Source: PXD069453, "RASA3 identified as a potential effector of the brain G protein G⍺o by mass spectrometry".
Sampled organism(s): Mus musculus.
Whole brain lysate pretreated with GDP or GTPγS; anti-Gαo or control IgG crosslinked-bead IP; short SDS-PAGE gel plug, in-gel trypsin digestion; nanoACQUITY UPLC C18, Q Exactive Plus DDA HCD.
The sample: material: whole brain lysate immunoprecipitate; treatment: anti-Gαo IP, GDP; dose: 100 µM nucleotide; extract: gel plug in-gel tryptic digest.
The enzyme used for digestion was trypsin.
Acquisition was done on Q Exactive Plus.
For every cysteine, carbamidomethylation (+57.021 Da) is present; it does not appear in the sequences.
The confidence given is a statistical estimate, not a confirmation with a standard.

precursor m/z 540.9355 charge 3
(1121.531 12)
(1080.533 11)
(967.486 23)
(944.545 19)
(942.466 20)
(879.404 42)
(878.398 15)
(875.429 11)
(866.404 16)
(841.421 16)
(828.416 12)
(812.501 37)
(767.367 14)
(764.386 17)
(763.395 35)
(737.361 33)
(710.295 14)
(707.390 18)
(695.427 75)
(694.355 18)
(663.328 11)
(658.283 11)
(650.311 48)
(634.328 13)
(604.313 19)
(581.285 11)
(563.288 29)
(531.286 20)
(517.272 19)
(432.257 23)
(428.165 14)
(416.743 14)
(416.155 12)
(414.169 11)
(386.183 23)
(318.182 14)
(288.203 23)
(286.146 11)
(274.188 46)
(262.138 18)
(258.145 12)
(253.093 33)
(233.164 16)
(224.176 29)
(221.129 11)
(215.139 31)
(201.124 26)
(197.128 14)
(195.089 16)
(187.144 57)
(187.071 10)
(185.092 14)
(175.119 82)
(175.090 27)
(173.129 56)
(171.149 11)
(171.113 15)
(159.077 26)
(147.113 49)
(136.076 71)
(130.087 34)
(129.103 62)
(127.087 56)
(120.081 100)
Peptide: TLSPTPSAEGYQDVR
Estimated confidence: firm, 99%
Modifications: none
Molecular formula: C69H109N19O26
Theoretical neutral mass: 1619.7791 Da
Matched intensity: 22%
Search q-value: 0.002
Organism: Mus musculus
Order not fixed by the main ion series: T1-L2, S3-T5, P6-A8, G10-Y11, Q12-D13
Interpreted peaks:
175.119 y1+
136.076 imm Y
187.144 a2+
274.188 y2+
737.361 y6+
215.139 b2+
517.272 y4+
866.404 y7+
197.128 b2-H2O+
1121.531 y10+